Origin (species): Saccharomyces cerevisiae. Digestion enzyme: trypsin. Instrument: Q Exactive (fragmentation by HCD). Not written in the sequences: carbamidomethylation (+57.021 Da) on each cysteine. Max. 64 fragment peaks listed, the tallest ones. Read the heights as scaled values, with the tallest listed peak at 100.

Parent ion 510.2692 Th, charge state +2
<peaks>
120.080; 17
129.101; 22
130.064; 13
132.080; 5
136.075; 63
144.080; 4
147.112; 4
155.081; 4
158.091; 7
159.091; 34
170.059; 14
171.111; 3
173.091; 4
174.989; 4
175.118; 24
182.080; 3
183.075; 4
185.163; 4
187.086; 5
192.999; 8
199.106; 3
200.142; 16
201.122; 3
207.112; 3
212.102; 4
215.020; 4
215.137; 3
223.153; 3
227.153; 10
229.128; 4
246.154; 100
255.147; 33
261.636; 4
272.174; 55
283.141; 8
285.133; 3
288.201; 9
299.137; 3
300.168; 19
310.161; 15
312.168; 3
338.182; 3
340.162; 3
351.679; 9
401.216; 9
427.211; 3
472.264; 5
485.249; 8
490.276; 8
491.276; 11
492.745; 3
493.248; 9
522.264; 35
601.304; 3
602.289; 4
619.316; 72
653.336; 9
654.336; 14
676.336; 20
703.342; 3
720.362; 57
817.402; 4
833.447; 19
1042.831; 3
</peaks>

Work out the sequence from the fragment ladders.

A neutral mass of 1018.524 Da follows from the precursor at m/z 510.2692 with charge 2+.

With water plus a proton (19.018) as the starting point, the y ladder from the C-terminus reads:
y1 175.118: +156.100 = R
y2 338.182: +163.064 = Y
y4 522.264: +184.082 = a gap that could be P + S
y5 619.316: +97.052 = P
y6 720.362: +101.046 = T
y7 833.447: +113.085 = L/I
Taking the last y ion from MH+ leaves 186.08 = W

b series read N-terminus first; origin at a proton (1.007):
b2 300.168: +299.161 = a gap that could be L/I + W
b3 401.216: +101.048 = T

Result: WLTP[184.082]YR, incomplete where a mass is shown. Mass does not tell L from I, so L stands for either.

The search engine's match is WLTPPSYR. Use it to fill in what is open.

184.082 Da is PS, whose residues add up to 184.085.
Total: 1018.524 Da calculated, 1018.524 Da from the precursor.

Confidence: 99%
Peak identities:
imm(Y) 136.08
y1-NH3 158.09
imm(W) 159.09
int(TP-CO) 171.11
y1 175.12
int(TP) 199.11
int(LT) 215.14
y4^2 261.64
a2 272.17
b2 300.17
y5^2 310.16
y2 338.18
y6-H2O^2 351.68
b3 401.22
y4 522.26
y5-H2O 601.30
y5-NH3 602.29
y5 619.32
y6-NH3 703.34
y6 720.36
y7 833.45